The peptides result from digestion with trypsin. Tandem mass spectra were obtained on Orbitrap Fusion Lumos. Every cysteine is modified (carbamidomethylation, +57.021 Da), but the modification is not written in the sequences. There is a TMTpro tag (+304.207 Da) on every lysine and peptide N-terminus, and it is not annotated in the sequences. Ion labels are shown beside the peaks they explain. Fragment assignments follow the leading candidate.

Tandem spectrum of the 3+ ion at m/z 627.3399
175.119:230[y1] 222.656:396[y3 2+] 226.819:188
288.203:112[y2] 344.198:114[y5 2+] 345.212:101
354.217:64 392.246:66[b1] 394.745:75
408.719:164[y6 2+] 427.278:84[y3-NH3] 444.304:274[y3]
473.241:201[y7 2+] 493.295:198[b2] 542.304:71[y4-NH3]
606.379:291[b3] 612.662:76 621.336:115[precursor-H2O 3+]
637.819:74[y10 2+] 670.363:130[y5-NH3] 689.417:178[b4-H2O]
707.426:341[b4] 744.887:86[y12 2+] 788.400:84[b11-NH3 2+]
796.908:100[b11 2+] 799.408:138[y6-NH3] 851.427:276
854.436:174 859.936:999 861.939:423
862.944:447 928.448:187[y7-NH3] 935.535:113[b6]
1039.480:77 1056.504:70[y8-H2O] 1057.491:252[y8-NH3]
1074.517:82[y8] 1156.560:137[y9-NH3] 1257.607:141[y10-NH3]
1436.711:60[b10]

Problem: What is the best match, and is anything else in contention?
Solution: STLTVEEEQDRLR (prob. 99%)

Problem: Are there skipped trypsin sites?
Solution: Total missed: 1 (after R11).